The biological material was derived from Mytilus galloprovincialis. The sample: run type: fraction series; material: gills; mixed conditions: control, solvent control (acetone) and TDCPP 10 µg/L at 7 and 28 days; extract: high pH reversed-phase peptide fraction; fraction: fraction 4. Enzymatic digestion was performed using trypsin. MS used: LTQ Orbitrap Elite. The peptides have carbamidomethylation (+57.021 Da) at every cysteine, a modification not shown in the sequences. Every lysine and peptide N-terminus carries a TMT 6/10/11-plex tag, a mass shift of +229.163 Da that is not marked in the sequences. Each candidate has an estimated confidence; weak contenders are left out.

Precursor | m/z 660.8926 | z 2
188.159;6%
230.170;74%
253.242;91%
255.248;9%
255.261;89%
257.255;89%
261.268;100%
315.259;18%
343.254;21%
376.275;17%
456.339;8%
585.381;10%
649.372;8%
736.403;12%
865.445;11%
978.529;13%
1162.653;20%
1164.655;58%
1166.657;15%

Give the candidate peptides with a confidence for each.
LLESGSEK (99%)

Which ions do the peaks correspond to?
230.170 cleaved tag, 343.254 b1+, 315.259 a1+, 376.275 y1+, 978.529 y7+, 736.403 y5+, 865.445 y6+, 585.381 b3+, 456.339 b2+, 649.372 y4+

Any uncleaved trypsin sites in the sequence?
No missed cleavages.

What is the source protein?
non-specific serine/threonine protein kinase (MGAL_10B070590, A0A8B6CAA1), residues 565 to 572; the same sequence is also encoded elsewhere (other genes: 26).